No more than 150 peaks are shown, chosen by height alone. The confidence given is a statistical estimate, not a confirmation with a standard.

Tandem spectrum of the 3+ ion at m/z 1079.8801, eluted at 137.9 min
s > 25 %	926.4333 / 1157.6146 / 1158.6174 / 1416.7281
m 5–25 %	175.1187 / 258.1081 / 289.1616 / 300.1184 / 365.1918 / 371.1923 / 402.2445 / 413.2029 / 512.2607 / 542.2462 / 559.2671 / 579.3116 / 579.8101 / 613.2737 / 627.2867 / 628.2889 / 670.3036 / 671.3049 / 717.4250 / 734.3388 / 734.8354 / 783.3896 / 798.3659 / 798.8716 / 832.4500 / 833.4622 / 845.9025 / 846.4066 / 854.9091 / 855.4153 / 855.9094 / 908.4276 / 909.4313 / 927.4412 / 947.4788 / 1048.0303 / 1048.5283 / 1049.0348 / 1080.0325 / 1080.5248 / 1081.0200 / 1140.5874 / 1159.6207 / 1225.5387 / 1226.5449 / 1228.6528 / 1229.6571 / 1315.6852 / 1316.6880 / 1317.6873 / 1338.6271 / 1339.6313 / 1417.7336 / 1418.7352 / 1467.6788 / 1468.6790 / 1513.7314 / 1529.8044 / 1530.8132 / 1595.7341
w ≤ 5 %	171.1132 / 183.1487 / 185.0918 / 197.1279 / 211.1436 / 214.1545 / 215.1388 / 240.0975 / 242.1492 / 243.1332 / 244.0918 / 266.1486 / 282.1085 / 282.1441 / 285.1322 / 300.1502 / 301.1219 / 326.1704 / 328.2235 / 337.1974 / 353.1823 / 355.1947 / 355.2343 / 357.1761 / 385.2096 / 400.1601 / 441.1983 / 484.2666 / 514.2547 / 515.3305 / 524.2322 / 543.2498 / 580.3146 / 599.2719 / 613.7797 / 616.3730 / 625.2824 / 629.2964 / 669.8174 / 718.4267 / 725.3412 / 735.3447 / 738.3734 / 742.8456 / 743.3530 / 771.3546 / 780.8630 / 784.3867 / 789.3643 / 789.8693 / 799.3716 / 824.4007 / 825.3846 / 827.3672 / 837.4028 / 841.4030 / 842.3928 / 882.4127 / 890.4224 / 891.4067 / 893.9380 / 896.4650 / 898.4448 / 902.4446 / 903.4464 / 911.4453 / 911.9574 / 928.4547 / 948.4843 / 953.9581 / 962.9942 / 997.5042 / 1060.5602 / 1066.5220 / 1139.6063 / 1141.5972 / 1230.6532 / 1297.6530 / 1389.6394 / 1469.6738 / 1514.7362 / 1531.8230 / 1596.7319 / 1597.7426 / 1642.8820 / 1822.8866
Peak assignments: 175.12 (y1), 289.16 (y2), 402.24 (y3), 515.33 (y4), 616.37 (y5), 717.43 (y6), 832.45 (y7), 947.48 (y8), 1060.56 (y9), 1157.61 (y10), 579.31 (y10++), 1228.65 (y11), 1315.69 (y12), 1416.73 (y13), 1529.80 (y14), 1642.88 (y15), 365.19 (b4), 512.26 (b5), 627.29 (b6), 825.38 (b8), 413.20 (b8++), 926.43 (b9), 1225.54 (b12), 613.27 (b12++), 1338.63 (b13), 669.82 (b13++), 1467.68 (b14), 734.34 (b14++), 1595.73 (b15), 798.37 (b15++), 854.91 (b16++), 911.45 (b17++), 1139.61 (y10-H2O), 1140.59 (y10-NH3), 1297.65 (y12-H2O), 908.43 (b9-H2O), 725.34 (b14-H2O++), 789.36 (b15-H2O++), 845.90 (b16-H2O++), 902.44 (b17-H2O++), 337.20 (a4), 484.27 (a5), 898.44 (a9), 183.15 (internal-PL-CO), 185.09 (internal-PS), 197.13 (internal-LT-H2O), 211.14 (internal-PL), 214.15 (internal-QL-CO), 215.14 (internal-LT), 240.10 (internal-EQ-H2O), 242.15 (internal-QL), 243.13 (internal-LE), 258.11 (internal-EQ), 282.11 (internal-PSD-H2O), 285.13 (internal-HF), 300.12 (internal-PSD), 326.17 (internal-PLD), 328.22 (internal-LLT), 353.18 (internal-LEQ-H2O), 355.23 (internal-QLL), 357.18 (internal-TSAP), 371.19 (internal-LEQ), 400.16 (internal-HFD), 441.20 (internal-PLDD), 542.25 (internal-PSDLE), 670.30 (internal-PSDLEQ), 301.12 (internal-PSD iso1), 543.25 (internal-PSDLE iso1), 579.81 (y10++ iso1), 580.31 (y10++ iso2), 613.78 (b12++ iso1), 628.29 (b6 iso1), 629.30 (b6 iso2), 671.30 (internal-PSDLEQ iso1), 718.43 (y6 iso1), 734.84 (b14++ iso1), 789.87 (b15-H2O++ iso1), 798.87 (b15++ iso1), 799.37 (b15++ iso2), 846.41 (b16-H2O++ iso1), 855.42 (b16++ iso1), 855.91 (b16++ iso2), 909.43 (b9-H2O iso1), 927.44 (b9 iso1), 948.48 (y8 iso1), 1141.60 (y10-NH3 iso1), 1158.62 (y10 iso1), 1159.62 (y10 iso2), 1226.54 (b12 iso1), 1229.66 (y11 iso1), 1230.65 (y11 iso2), 1316.69 (y12 iso1), 1317.69 (y12 iso2), 1339.63 (b13 iso1), 1417.73 (y13 iso1), 1418.74 (y13 iso2), 1468.68 (b14 iso1), 1469.67 (b14 iso2), 1530.81 (y14 iso1), 1531.82 (y14 iso2), 1596.73 (b15 iso1), 1597.74 (b15 iso2)
Top hit: AGVHFDPTTPSDLEQLLTSAPLDDTTLLNR 0.99
Modified residues: none; Formula: C141H225N37O50; Mass error: -0.5 ppm; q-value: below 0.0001; Order not fixed by the main ion series: A1-H4, P7-T8, P10-D12

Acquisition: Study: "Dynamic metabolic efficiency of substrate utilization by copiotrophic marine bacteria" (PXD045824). Species listed for the study: Alteromonas macleodii and Ruegeria pomeroyi DSS-3. The proteins had been digested by trypsin. MS/MS acquired on Orbitrap Fusion.